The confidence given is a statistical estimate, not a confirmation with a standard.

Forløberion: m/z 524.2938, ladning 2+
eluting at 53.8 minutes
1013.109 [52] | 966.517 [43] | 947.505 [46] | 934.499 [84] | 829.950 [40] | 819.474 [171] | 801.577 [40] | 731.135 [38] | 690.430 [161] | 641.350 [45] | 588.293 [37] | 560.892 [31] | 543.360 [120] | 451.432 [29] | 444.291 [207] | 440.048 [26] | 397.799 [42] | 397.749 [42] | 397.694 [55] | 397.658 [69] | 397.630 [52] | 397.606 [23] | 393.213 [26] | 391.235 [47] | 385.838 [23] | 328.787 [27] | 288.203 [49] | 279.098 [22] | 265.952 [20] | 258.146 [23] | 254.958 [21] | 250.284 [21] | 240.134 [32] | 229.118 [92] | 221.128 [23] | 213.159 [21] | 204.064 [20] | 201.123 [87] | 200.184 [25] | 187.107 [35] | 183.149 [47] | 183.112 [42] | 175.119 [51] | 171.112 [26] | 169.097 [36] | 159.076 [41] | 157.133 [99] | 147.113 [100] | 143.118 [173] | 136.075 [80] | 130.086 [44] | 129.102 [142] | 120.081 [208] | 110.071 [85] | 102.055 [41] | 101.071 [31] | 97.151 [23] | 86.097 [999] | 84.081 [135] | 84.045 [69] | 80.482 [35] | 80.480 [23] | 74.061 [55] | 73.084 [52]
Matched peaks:
175.12  y1+ +R
288.20  y2+ +I
444.29  y4+ +GV
543.36  y5+ +V
690.43  y6+ +F
819.47  y7+ +E
934.50  y8+ +D
229.12  b2+ +LD
201.12  a2+
213.16  VI internal
84.05  E-H2O immonium
86.10  L/I immonium
102.06  E immonium
120.08  F immonium
First choice: LDEFVGVIR
Conf.: high, 99%
Monoisotopic mass: 1046.5760 Da
Error: -2.9 ppm
Explained intensity: 50%
Bond coverage: 7 of 8
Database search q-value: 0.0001
Observed mass: 1046.573 Da

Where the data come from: organism=Schistosoma mansoni. Conditions of this sample: material: esophageal fragment of adult worm; time: adult, 45 days after mouse infection. Protein cleavage by trypsin. Spectra from Q Exactive HF.